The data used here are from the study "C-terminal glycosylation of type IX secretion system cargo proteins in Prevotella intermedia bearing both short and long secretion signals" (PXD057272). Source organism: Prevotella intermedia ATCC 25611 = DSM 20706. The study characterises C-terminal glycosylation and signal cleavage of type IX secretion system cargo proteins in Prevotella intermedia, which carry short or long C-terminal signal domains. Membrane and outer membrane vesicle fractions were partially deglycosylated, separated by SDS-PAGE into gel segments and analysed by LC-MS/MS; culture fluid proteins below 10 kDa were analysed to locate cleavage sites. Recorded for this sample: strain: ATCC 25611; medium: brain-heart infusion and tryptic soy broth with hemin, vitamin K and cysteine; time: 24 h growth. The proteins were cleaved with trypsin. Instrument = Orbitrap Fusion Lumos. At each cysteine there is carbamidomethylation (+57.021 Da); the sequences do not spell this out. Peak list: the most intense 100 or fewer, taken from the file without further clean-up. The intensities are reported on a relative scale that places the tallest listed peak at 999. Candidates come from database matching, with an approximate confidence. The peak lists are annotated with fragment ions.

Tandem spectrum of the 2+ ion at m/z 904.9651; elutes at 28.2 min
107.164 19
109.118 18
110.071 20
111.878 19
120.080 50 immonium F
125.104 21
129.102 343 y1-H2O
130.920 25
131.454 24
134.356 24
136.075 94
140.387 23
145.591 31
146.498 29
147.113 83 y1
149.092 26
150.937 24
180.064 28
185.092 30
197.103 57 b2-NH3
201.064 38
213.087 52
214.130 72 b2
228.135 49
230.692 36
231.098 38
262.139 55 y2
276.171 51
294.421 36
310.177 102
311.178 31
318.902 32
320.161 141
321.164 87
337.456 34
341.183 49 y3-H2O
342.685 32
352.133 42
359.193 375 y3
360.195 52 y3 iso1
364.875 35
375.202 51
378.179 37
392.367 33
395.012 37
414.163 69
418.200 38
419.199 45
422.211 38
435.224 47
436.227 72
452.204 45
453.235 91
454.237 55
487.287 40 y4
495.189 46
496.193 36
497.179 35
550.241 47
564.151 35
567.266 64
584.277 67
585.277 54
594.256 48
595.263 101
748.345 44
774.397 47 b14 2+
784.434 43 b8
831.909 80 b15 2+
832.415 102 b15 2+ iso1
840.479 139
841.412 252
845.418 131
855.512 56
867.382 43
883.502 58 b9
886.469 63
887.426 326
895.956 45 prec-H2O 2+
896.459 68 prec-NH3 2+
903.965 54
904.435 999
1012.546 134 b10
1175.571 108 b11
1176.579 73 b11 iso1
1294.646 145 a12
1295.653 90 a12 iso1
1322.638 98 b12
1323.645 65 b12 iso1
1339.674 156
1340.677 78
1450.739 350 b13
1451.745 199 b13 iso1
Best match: GRPAVTTTVEM[+31.9898]FKPDK
Assignment confidence: 0.90
Modified residues: dioxidation on M11; Calculated monoisotopic mass: 1807.9138 Da; Precursor error: +1.0 ppm; Intensity explained: 37%; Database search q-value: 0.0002; Order not shown by the fragments: G1-R2, P3-T8